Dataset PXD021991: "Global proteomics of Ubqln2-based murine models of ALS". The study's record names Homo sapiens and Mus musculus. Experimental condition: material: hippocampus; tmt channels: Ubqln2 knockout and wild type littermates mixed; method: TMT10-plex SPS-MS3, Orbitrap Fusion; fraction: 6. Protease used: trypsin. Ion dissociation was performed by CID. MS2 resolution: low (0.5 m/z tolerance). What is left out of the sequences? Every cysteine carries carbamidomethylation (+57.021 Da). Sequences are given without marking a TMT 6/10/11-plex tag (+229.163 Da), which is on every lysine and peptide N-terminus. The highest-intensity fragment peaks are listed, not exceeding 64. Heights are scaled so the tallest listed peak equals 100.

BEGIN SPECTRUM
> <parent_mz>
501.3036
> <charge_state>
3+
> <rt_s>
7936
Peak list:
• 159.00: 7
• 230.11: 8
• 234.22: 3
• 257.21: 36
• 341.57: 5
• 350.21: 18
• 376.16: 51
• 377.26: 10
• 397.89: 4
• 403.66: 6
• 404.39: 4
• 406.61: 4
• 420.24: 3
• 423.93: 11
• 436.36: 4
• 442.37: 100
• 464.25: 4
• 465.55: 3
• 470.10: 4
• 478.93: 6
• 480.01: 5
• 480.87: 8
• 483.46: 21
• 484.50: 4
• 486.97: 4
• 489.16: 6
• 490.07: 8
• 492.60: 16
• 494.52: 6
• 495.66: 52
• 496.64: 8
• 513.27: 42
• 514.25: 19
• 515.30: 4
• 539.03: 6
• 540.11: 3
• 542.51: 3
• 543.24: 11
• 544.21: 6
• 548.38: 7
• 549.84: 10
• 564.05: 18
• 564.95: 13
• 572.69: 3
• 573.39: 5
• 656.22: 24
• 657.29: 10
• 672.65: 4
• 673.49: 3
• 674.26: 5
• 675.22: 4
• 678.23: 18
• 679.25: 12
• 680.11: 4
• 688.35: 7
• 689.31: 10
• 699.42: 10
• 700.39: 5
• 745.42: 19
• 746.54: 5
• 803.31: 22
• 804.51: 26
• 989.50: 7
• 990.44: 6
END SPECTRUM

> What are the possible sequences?
#1 DVVIFWHK - highly likely

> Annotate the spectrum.
376.16: y1 +K
513.27: y2 +H
257.21: y2++
699.42: y3 +W
350.21: y3++
423.93: y4++ +F
543.24: b3 +DVV
656.22: b4 +I
803.31: b5 +F
989.50: b6 +W
564.05: b7++ +H
159.00: immonium W
377.26: y1 13C
514.25: y2 13C
657.29: b4 13C
700.39: y3 13C